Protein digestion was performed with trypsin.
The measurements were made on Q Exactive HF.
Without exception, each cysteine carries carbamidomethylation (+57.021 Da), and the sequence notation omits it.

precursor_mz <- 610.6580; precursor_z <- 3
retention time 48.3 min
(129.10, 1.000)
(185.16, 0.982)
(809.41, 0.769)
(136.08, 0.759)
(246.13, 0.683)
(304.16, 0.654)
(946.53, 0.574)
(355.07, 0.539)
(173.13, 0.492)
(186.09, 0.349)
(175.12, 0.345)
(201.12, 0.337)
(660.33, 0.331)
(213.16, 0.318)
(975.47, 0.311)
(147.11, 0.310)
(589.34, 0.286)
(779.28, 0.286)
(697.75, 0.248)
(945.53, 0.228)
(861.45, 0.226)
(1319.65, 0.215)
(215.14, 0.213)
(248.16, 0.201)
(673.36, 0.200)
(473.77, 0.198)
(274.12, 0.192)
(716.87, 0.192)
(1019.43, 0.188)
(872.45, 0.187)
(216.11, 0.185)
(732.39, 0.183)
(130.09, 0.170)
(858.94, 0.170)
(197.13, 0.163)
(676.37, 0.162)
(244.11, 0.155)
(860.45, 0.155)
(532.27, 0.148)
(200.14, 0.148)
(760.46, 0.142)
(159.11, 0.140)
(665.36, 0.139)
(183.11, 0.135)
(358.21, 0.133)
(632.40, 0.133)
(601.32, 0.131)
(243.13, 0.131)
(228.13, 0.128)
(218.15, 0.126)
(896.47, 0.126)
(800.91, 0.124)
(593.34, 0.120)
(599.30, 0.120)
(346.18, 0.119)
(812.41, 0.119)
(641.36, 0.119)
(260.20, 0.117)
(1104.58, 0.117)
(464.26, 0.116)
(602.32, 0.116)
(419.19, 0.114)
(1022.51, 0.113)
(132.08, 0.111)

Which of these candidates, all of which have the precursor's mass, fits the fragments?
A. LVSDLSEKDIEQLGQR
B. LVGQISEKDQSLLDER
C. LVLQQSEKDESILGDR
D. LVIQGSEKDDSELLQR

B
Matches among the b and y ions: 4 for A, 13 for B, 4 for C and 8 for D.

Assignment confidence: 99%
Fragment ions: 175.12 y1, 304.16 y2, 419.19 y3, 532.27 y4, 732.39 y6, 860.45 y7, 975.47 y8, 1319.65 y11, 660.33 y11^2, 716.87 y12^2, 809.41 y14^2, 858.94 y15^2, 213.16 b2, 185.16 a2